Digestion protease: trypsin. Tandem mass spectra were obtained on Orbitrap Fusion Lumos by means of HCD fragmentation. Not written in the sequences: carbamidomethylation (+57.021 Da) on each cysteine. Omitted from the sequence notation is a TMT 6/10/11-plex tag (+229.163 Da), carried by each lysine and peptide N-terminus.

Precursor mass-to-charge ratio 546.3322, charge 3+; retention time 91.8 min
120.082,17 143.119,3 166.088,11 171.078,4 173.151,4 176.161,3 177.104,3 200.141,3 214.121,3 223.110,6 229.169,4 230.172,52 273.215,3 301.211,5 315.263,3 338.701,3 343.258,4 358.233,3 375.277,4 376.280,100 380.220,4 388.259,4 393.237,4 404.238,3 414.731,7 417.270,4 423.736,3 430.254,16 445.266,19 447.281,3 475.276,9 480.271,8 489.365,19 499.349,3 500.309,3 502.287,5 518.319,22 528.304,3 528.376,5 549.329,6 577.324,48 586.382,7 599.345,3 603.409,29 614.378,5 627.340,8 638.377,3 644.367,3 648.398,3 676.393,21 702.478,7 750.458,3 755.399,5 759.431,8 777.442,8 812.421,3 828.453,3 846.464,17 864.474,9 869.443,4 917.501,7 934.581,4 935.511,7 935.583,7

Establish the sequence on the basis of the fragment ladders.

The precursor has m/z 546.3322 and charge 3+, which gives a neutral mass of 1635.975 Da.

y ladder (C-terminus first), start = water + proton (19.018):
y1 376.280: +357.262 = K(+229.16)
y2 489.365: +113.085 = L/I
y3 603.409: +114.044 = N
y4 702.478: +99.069 = V
Last y ion to MH+: 934.50 = unidentified residues

b fragments, read from the N-terminus, starting with one proton (1.007):
b1 301.211: +300.204 = A with the terminal +229.16
b2 430.254: +129.043 = E
b3 577.324: +147.070 = F
b4 676.393: +99.069 = V
b5 777.442: +101.049 = T
b6 864.474: +87.032 = S
b7 935.511: +71.037 = A

matched_peptide = AEFVTSAVNIK; calculated_mass = 1635.960 Da. These steps cannot tell L from I.

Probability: 99%
Interpreted peaks: imm(F) (120.08); internal VN (214.12); tag ion (230.17); a1 (273.22); b1 (301.21); y1 (376.28); b2 (430.25); y2 (489.37); a3 (549.33); b3 (577.32); y3-17 (586.38); y3 (603.41); a4 (648.40); b4 (676.39); y4 (702.48); b5-18 (759.43); b5 (777.44); b6-18 (846.46); b6 (864.47); b7-18 (917.50); b7 (935.51)